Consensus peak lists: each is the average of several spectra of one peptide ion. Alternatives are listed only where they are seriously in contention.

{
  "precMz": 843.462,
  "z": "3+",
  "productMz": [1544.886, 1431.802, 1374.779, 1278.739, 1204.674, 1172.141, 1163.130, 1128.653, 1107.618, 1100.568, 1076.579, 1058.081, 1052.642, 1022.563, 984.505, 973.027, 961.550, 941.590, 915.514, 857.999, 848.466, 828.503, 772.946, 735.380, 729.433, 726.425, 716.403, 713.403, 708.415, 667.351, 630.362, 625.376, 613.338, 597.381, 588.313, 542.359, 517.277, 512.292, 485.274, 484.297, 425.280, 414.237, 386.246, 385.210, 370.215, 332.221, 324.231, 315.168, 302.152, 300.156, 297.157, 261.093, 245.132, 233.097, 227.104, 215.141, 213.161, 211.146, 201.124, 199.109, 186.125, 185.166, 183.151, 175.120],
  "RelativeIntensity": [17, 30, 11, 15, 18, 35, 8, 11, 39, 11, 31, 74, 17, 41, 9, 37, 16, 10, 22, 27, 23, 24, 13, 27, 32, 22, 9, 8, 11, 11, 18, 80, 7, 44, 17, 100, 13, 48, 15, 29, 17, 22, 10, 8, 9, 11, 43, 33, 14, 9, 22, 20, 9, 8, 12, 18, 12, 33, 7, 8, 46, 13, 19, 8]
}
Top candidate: GKEVAVDDGILGGLKDILFGTTGPR (confidence 99%)
Modifications: none; Molecular formula: C112H186N30O36; Calculated monoisotopic mass: 2527.3646 Da; Matched intensity: 48%; Backbone bonds with an ion: 17 of 24; Taxon: Escherichia coli; Order not shown by the fragments: G1-K2, G9-I10, G13-L14, G20-P24
Ions assigned: y1 (175.12); b2 (186.13); b4-NH3^2+ (199.11); b3-H2O (297.16); int(EVA) (300.16); b3 (315.17); int(VAVD) (385.21); a4 (386.25); b4 (414.24); b5 (485.27); y6 (588.31); y14^2+ (716.40); y7 (735.38); y15^2+ (772.95); y8 (848.47); y17^2+ (858.00); y18^2+ (915.51); y9 (961.55); y19^2+ (973.03); b10 (984.51); y20^2+ (1022.56); y21^2+ (1058.08); y10 (1076.58); y22^2+ (1107.62); y23-H2O^2+ (1163.13); y23^2+ (1172.14); y11 (1204.67); y13 (1374.78); y14 (1431.80); y15 (1544.89)

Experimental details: Source organism: Escherichia coli. Fragmentation by HCD.